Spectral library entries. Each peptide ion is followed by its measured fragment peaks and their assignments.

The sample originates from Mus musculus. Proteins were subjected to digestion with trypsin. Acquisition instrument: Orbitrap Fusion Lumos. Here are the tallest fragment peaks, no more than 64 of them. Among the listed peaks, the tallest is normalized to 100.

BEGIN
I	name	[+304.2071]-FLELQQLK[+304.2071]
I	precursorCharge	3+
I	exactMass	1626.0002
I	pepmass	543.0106
#mass/charge,Height,label
101.071,21,Imm-Q
102.055,14,Imm-E
104.054,6,
110.072,5,
112.114,2,
120.081,23,Imm-F
136.076,4,
146.094,3,
174.154,2,
175.118,2,
196.145,2,
197.130,10,
207.116,2,
214.158,3,int(LQ-CO)
215.140,2,
225.125,3,
230.172,12,
239.115,2,
240.099,5,
242.151,7,int(LQ)
305.216,13,whole tag
308.162,2,
332.239,2,
337.732,5,
353.183,2,
388.291,4,
401.761,3,
418.302,4,
424.291,7,a1
436.260,6,
450.317,4,
451.323,64,y1
452.281,35,b1
523.919,2,
537.375,4,a2
548.374,9,
549.349,4,
550.345,3,
564.408,25,y2
565.369,38,b2
582.369,3,
583.362,2,
604.366,3,
666.423,11,a3
667.414,2,
675.443,10,y3-NH3
681.388,2,
692.470,7,y3
693.424,5,
694.413,100,b3
719.396,2,
751.410,2,
779.507,5,a4
786.471,4,
803.501,3,y4-NH3
807.494,18,b4
833.497,4,
907.554,2,
935.561,7,b5
END
Chance of being right: 99%

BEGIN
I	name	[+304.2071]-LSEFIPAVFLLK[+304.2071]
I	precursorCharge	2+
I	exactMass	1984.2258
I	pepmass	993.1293
#mass/charge,Height,label
101.061,10,
101.071,7,
104.054,11,
110.072,10,
113.060,33,
120.081,42,Imm-F
136.077,13,
147.102,100,
149.082,34,
169.098,17,int(PA)
174.154,7,
175.120,22,
183.150,8,
187.097,9,
203.129,14,
230.171,36,
233.831,7,
268.167,15,int(PAV)
305.217,31,whole tag
358.718,14,
388.287,8,
390.306,17,a1
394.237,14,
415.239,11,
418.298,33,b1
424.218,8,
451.323,61,y1
452.334,15,
505.333,16,b2
522.358,9,
528.325,9,
564.406,35,y2
565.315,8,
593.396,10,
606.378,10,a3
619.377,19,
634.379,61,b3
690.384,10,
722.446,11,
753.450,22,a4
766.463,9,
781.443,80,b4
787.471,7,
824.560,14,y4
866.531,12,a5
880.530,11,
894.529,52,b5
918.505,8,
950.538,14,
1091.728,20,y7
1092.712,22,
1154.220,8,
1745.240,10,
2030.756,7,
END
Chance of being right: 99%